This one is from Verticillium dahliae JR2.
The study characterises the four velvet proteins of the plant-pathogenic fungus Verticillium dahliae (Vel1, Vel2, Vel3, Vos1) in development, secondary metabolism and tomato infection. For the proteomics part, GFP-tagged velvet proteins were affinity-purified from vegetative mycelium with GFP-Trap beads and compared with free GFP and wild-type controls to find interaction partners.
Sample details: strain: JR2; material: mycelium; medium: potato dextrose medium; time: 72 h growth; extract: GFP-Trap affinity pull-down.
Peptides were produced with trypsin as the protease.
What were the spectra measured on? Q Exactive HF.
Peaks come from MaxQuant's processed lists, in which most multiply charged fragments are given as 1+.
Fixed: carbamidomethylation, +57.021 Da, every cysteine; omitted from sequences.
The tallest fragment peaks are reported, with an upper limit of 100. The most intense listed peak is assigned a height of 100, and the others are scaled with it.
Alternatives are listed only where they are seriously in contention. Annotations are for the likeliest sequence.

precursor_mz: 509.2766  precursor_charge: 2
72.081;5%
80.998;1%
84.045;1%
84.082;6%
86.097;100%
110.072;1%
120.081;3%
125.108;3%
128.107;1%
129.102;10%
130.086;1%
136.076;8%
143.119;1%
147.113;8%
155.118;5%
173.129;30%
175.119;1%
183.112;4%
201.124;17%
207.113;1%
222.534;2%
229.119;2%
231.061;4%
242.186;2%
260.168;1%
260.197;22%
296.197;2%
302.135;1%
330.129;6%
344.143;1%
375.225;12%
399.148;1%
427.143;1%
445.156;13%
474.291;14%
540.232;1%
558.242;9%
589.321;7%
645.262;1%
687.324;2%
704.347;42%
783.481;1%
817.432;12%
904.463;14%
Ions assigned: 147.113 -> y1 +K; 260.197 -> y2 +L; 375.225 -> y3 +D; 474.291 -> y4 +V; 589.321 -> y5 +D; 704.347 -> y6 +N(+0.98); 817.432 -> y7 +I; 904.463 -> y8 +S; 201.124 -> b2 +LS; 129.102 -> y1-H2O; 130.086 -> y1-NH3; 242.186 -> y2-H2O; 687.324 -> y6-NH3; 183.112 -> b2-H2O; 296.197 -> b3-H2O; 173.129 -> a2; 229.119 -> internal IN(+0.98); 231.061 -> internal N(+0.98)D; 330.129 -> internal N(+0.98)DV; 344.143 -> internal IN(+0.98)D; 445.156 -> internal N(+0.98)DVD; 72.081 -> imm V; 84.082 -> imm K-NH3; 86.097 -> imm L/I
Assignment: LSIN(+0.98)DVDLK
Match probability: 99%
Modified residues: deamidation on N4; Precursor mass error: -0.3 ppm; Intensity explained: 88%; Bond coverage: 8 of 8; Neutral mass: 1016.539 Da; Order taken from the database: none